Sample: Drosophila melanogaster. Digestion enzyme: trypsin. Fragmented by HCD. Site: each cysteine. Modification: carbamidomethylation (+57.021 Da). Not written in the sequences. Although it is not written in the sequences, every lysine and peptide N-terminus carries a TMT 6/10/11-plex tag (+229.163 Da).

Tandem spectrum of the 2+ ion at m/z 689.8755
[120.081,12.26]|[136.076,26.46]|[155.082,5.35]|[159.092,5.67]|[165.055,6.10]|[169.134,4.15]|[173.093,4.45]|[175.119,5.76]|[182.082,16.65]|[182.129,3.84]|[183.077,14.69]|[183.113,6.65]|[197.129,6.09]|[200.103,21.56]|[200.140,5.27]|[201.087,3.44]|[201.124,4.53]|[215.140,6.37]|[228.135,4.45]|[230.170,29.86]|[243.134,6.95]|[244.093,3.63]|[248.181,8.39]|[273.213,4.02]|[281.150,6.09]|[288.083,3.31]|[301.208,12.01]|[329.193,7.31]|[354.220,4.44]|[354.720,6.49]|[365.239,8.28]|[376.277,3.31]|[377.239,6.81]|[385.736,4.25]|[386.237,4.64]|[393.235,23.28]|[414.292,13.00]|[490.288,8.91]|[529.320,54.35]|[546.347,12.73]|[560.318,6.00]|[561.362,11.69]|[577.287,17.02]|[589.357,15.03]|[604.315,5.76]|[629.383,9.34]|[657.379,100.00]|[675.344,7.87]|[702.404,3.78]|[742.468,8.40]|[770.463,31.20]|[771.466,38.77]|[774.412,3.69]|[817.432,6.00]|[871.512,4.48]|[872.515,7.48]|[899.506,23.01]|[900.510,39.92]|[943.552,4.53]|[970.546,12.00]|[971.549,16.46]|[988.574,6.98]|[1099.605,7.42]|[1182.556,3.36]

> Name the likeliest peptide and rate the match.
ALDQLEAQVY (prob. 0.99)

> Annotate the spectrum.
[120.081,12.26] ?|[136.076,26.46] imm. Y|[155.082,5.35] ?|[159.092,5.67] ?|[165.055,6.10] ?|[169.134,4.15] ?|[173.093,4.45] ?|[175.119,5.76] ?|[182.082,16.65] y1+|[182.129,3.84] ?|[183.077,14.69] ?|[183.113,6.65] ?|[197.129,6.09] ?|[200.103,21.56] ?|[200.140,5.27] ?|[201.087,3.44] ?|[201.124,4.53] ?|[215.140,6.37] ?|[228.135,4.45] ?|[230.170,29.86] whole tag|[243.134,6.95] ?|[244.093,3.63] ?|[248.181,8.39] ?|[273.213,4.02] a1+|[281.150,6.09] y2+|[288.083,3.31] ?|[301.208,12.01] b1+|[329.193,7.31] ?|[354.220,4.44] ?|[354.720,6.49] ?|[365.239,8.28] ?|[376.277,3.31] ?|[377.239,6.81] ?|[385.736,4.25] ?|[386.237,4.64] ?|[393.235,23.28] ?|[414.292,13.00] b2+|[490.288,8.91] ?|[529.320,54.35] b3+|[546.347,12.73] ?|[560.318,6.00] ?|[561.362,11.69] ?|[577.287,17.02] ?|[589.357,15.03] ?|[604.315,5.76] ?|[629.383,9.34] a4+|[657.379,100.00] b4+|[675.344,7.87] ?|[702.404,3.78] ?|[742.468,8.40] a5+|[770.463,31.20] b5+|[771.466,38.77] ?|[774.412,3.69] ?|[817.432,6.00] ?|[871.512,4.48] a6+|[872.515,7.48] ?|[899.506,23.01] b6+|[900.510,39.92] ?|[943.552,4.53] ?|[970.546,12.00] b7+|[971.549,16.46] ?|[988.574,6.98] ?|[1099.605,7.42] ?|[1182.556,3.36] ?

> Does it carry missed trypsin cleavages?
No, none.